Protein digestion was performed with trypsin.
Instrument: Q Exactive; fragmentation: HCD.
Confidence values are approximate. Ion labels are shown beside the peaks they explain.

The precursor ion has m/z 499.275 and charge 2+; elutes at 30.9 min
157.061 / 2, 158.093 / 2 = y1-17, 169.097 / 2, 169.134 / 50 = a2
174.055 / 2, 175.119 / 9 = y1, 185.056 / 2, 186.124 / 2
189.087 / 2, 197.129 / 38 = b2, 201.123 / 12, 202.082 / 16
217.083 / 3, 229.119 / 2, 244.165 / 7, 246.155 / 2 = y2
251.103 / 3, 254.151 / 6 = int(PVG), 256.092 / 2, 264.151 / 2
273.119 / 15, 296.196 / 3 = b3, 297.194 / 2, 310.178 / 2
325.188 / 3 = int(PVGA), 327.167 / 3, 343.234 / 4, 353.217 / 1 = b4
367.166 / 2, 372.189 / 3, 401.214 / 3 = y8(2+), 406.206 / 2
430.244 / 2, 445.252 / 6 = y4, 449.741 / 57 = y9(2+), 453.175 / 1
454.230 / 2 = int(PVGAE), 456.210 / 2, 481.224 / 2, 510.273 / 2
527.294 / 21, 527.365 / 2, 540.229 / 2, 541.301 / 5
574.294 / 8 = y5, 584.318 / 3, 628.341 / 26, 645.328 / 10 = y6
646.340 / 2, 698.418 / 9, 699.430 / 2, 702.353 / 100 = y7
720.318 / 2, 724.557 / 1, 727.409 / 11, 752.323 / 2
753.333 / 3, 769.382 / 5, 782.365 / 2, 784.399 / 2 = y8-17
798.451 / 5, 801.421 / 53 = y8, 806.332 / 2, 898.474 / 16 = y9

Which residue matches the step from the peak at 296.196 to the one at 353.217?
The gap amounts to 57.021; the matching residue is glycine (G) at residue mass 57.021.

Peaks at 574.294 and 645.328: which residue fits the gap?
Between the peaks lies a gap of 71.034, matching alanine (A), for which the residue mass is 71.037.

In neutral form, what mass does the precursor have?
Subtract 1.00728 from the m/z and multiply the result by 2: 996.535 Da.

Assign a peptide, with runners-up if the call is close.
1. VPVGAEQAAR - almost certain, 99%

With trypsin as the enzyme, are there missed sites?
None were missed.